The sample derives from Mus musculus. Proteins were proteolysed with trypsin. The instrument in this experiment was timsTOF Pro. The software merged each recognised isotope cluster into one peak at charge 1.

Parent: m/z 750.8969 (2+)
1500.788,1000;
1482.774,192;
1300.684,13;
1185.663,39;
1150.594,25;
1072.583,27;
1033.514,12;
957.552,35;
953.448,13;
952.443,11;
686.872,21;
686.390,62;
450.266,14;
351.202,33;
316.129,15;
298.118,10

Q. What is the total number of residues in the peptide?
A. The peptide is 12 residues long.

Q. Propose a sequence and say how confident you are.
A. EWLDGK(hib)HVVFGK 90%

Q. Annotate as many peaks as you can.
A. 351.202 = y_3; 450.266 = y_4; 686.390 = y_6; 957.552 = y_8; 1072.583 = y_9; 1185.663 = y_10; 316.129 = b_2; 952.443 = b_7; 1150.594 = b_9; 298.118 = b_2-H2O; 1033.514 = b_8-H2O; 1500.788 = precursor; 953.448 = b_7 13C

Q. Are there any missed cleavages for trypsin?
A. None present.